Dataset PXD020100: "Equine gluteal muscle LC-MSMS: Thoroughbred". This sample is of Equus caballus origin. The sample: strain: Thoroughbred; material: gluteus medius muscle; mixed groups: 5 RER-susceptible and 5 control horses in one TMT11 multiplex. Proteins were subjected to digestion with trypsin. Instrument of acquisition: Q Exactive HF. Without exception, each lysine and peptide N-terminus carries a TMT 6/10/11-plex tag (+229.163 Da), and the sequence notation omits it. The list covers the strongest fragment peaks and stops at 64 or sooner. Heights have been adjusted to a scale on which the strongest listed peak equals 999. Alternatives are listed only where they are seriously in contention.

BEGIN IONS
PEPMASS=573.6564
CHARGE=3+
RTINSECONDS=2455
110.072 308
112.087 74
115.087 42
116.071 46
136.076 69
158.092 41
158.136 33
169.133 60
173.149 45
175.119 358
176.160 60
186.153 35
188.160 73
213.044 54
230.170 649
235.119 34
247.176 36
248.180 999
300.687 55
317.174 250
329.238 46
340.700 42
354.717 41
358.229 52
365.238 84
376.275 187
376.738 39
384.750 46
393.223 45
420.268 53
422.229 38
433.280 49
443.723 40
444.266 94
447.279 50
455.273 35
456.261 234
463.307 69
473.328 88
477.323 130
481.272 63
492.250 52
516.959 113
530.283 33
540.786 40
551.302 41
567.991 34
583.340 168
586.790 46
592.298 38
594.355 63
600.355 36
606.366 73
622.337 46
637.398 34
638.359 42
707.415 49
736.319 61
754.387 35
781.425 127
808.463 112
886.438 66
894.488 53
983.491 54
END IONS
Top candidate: VDRPVDTTETK
Confidence: 99%
Molecular formula: C68[13C]8H129N17[15N]2O25 | Calculated mass: 1717.9616 Da | Source protein: Titin (TTN, A0A5F5PKC5) | Residues: 1823-1833 | Precursor neutral mass: 1717.947 Da | Order taken from the database: P4-D6
Labelled peaks:
112.087	imm. R-NH3
230.170	intact tag
300.687	b3++
329.238	b1
340.700	b4-NH3++
376.275	y1
444.266	b2
456.261	b6++
477.323	y2
551.302	y8-H2O++
567.991	prec-NH3+++
583.340	b3-NH3
606.366	y3
638.359	y9++
707.415	y4
808.463	y5
894.488	b6-NH3